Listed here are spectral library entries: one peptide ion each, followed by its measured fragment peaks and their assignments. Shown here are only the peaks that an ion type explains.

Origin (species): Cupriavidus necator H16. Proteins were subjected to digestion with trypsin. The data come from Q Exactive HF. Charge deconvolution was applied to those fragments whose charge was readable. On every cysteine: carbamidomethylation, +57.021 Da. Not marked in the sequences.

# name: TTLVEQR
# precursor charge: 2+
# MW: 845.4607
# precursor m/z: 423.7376
175.11, 1.00 (a2+)
185.09, 0.75 (b2-H2O+)
203.10, 0.78 (b2+)
303.18, 0.50 (y2+)
432.22, 0.42 (y3+)
531.28, 0.58 (y4+)
644.37, 0.57 (y5+)
Reliability: 99%

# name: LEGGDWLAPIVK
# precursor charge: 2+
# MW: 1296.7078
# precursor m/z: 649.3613
102.06, 0.27 (immonium E)
129.10, 0.23 (y1-H2O+)
130.09, 0.11 (y1-NH3+)
147.11, 0.19 (y1+)
159.09, 0.32 (immonium W)
183.15, 0.15 (internal PI-CO)
211.14, 0.19 (internal PI)
215.14, 1.00 (a2+)
228.17, 0.07 (y2-H2O+)
243.13, 0.45 (b2+)
246.18, 0.27 (y2+)
300.16, 0.04 (b3+)
310.21, 0.09 (internal PIV)
456.32, 0.76 (y4+)
527.35, 0.23 (y5+)
640.44, 0.10 (y6+)
826.51, 0.14 (y7+)
1055.57, 0.20 (y10+)
Reliability: 99%